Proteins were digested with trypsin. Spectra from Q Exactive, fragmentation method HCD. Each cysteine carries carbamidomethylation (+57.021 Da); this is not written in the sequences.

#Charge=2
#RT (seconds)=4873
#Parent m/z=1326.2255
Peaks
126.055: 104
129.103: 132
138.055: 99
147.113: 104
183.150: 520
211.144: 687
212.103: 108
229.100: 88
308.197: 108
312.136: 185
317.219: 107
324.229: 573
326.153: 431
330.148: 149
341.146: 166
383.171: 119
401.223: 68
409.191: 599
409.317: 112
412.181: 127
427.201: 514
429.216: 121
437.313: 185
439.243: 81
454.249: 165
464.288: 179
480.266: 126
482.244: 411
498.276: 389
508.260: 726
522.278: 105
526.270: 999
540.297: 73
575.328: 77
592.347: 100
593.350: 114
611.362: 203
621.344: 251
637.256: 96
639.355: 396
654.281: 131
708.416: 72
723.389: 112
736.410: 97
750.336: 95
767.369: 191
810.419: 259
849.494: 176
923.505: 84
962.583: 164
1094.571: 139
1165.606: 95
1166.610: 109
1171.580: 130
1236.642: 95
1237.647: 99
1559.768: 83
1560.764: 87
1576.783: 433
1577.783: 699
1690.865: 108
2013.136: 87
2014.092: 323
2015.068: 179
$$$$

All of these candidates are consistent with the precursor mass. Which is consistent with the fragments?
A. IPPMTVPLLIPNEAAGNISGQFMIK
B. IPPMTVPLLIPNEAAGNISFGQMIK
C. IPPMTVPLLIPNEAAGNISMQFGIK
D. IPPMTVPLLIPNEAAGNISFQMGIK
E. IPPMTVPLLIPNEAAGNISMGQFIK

The peptide is IPPMTVPLLIPNEAAGNISMQFGIK (C). Matched fragment ions of the b and y series: 15 for A, 15 for B, 18 for C, 16 for D and 16 for E.

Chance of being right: 0.99
Annotated peaks: 147.113 is y1 +K, 317.219 is y3 +GI, 464.288 is y4 +F, 592.347 is y5 +Q, 723.389 is y6 +M, 810.419 is y7 +S, 923.505 is y8 +I, 1094.571 is y10 +GN, 1165.606 is y11 +A, 1236.642 is y12 +A, 1576.783 is y15 +PNE, 211.144 is b2 +IP, 308.197 is b3 +P, 439.243 is b4 +M, 639.355 is b6 +TV, 736.410 is b7 +P, 849.494 is b8 +L, 962.583 is b9 +L, 129.103 is y1-H2O, 1559.768 is y15-NH3, 522.278 is b5-H2O, 621.344 is b6-H2O, 183.150 is a2, 611.362 is a6, 708.416 is a7, 312.136 is int PMT-H2O, 324.229 is int PLL, 326.153 is int PPM, 330.148 is int PMT, 341.146 is int PNE, 412.181 is int PNEA, 427.201 is int PPMT, 429.216 is int PMTV, 437.313 is int PLLI, 526.270 is int PPMTV, 1166.610 is y11 M+1, 1237.647 is y12 M+1, 1560.764 is y15-NH3 M+1, 1577.783 is y15 M+1